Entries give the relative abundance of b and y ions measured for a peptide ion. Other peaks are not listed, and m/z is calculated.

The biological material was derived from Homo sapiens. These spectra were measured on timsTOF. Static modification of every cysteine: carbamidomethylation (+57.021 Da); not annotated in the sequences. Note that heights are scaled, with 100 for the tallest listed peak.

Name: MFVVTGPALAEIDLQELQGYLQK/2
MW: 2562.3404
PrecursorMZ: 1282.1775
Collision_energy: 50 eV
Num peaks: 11
378.185 55 b3
388.255 47 y3
578.301 46 b5
608.340 66 y5
635.322 69 b6
736.399 35 y6
849.483 42 y7
978.525 100 y8
987.533 21 b10
1106.584 47 y9
1229.660 28 b12

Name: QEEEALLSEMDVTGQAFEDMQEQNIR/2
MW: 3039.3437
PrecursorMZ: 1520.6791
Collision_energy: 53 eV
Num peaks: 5
530.305 85 y4
659.347 84 y5
813.399 100 b7
1162.516 51 y9
1475.657 34 b13

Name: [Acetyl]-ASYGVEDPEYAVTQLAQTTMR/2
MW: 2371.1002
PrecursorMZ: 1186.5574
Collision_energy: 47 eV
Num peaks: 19
407.207 100 y3
421.172 29 b4
508.255 76 y4
520.240 99 b5
636.313 66 y5
649.283 29 b6
707.350 64 y6
764.310 41 b7
820.435 56 y7
861.362 61 b8
948.493 64 y8
990.405 28 b9
1049.541 38 y9
1148.609 56 y10
1153.468 32 b10
1219.646 31 y11
1224.505 28 b11
1323.574 33 b12
1382.710 22 y12

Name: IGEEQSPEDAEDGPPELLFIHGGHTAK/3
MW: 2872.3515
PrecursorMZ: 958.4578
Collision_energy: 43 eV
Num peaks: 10
540.801 100 y10++
557.257 29 b5
570.299 21 y6
644.289 48 b6
707.358 75 y7
967.511 55 y9
1056.448 59 b10
1115.542 74 y21++
1159.058 75 y22++
1185.491 83 b11

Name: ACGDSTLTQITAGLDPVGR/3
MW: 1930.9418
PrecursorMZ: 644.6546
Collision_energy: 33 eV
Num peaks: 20
232.075 33 b2
289.096 38 b3
331.209 24 y3
404.123 12 b4
428.262 67 y4
499.785 27 y10++
543.289 12 y5
592.203 26 b6
656.373 45 y6
705.287 35 b7
713.394 60 y7
784.431 100 y8
806.335 30 b8
885.479 26 y9
934.393 27 b9
998.563 27 y10
1047.478 13 b10
1126.621 25 y11
1148.525 12 b11
1227.669 13 y12

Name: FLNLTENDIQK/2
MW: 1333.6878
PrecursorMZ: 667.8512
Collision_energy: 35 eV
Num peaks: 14
261.160 60 b2
375.203 86 b3
488.287 40 b4
503.282 98 y4
589.334 40 b5
617.325 60 y5
718.377 22 b6
746.368 39 y6
847.416 100 y7
947.447 23 b8
960.500 28 y8
1060.531 45 b9
1074.543 42 y9
1187.627 21 y10